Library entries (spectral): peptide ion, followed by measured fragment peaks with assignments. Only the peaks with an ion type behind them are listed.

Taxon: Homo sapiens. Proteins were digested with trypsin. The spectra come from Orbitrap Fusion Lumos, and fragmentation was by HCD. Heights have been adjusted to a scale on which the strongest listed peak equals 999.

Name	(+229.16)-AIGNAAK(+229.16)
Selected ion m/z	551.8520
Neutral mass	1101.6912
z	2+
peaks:
'230.170' '999' <intact tag>; '273.213' '330' <a1>; '301.207' '694' <b1>; '376.276' '360' <y1>;
'386.297' '159' <a2>; '414.292' '375' <b2>; '447.313' '317' <y2>; '471.313' '137' <b3>;
'518.351' '193' <y3>; '542.847' '68' <precursor-H2O 2+>; '543.340' '261' <precursor-NH3 2+>; '557.362' '73' <a4>;
'585.356' '290' <b4>; '615.372' '38' <y4-NH3>; '628.397' '110' <a5>; '632.393' '148' <y4>;
'656.392' '299' <b5>; '672.387' '32' <y5-NH3>; '689.414' '622' <y5>; '699.434' '31' <a6>;
'727.431' '187' <b6>; '785.472' '19' <y6-NH3>; '802.497' '499' <y6>
//
Confidence: almost certain

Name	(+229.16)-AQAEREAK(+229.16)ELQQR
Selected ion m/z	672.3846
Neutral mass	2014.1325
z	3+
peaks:
'175.118' '371' <y1>; '230.169' '453' <intact tag>; '273.211' '63' <a1>; '301.207' '146' <b1>;
'303.178' '75' <y2>; '393.231' '74' <b5 2+>; '429.263' '76' <b2>; '544.320' '210' <y4>;
'551.331' '62' <y7 2+>; '551.834' '63' <y7 2+ M+1>; '629.344' '115' <b4>; '666.379' '74' <precursor-H2O 3+>;
'666.711' '999' <precursor-NH3 3+>; '693.907' '102' <y9 2+>; '727.906' '85' <b9-NH3 2+>; '736.417' '152' <b9 2+>;
'848.981' '109' <y12-H2O 2+>; '849.467' '124' <y12-NH3 2+>; '856.984' '105' <b11 2+>; '857.488' '131' <b11 2+ M+1>;
'912.498' '143' <b12-NH3 2+>; '921.003' '517' <b12 2+>; '921.506' '851' <b12 2+ M+1>
//
Confidence: almost certain